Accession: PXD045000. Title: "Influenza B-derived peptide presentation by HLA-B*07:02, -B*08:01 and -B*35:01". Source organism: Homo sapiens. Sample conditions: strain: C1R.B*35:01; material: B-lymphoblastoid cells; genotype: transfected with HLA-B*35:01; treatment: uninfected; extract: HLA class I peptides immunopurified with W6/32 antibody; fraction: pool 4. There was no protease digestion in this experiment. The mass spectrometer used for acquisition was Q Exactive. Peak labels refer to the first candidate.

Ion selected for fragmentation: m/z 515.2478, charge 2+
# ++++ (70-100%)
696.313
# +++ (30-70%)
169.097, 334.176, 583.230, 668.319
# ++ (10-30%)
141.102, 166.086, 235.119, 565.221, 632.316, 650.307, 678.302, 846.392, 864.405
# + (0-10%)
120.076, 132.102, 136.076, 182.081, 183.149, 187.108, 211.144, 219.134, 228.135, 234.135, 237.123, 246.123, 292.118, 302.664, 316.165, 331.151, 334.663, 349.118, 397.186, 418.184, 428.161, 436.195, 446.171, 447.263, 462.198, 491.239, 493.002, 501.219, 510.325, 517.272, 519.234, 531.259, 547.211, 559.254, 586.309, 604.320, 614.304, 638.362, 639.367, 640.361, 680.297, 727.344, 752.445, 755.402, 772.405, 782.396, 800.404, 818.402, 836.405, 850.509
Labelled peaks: 166.086 (y1 +F), 237.123 (y2 +A), 334.176 (y3 +P), 447.263 (y4 +I), 235.119 (b2 +HP), 436.195 (b4 +NS), 583.230 (b5 +M(+15.99)), 292.118 (b5²⁺), 696.313 (b6 +I), 397.186 (b7²⁺ +P), 864.405 (b8 +A), 316.165 (y3-H2O), 331.151 (b3-H2O), 418.184 (b4-H2O), 519.234 (b5-CH4SO), 565.221 (b5-H2O), 632.316 (b6-CH4SO), 678.302 (b6-H2O), 800.404 (b8-CH4SO), 846.392 (b8-H2O), 668.319 (a6), 836.405 (a8), 141.102 (int. PA-CO), 169.097 (int. PA), 183.149 (int. IP-CO), 211.144 (int. IP), 349.118 (int. NSM(+15.99)), 446.171 (int. PNSM(+15.99)), 462.198 (int. NSM(+15.99)I), 559.254 (int. PNSM(+15.99)I)
Likeliest peptide: HPNSM(+15.99)IPAF
Confidence in the match: 99%
Mods: oxidation on M5
Formula: C46H68N12O13S
Precursor mass error: +5.9 ppm
Backbone bonds with an ion: 6 of 8
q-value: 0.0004
From protein: Lipopolysaccharide-responsive and beige-like anchor protein (LRBA, P50851)
Residues: 707-715
Organism: Homo sapiens
Measured neutral mass: 1028.481 Da
Residues whose order the peaks leave open: H1-P2, N3-S4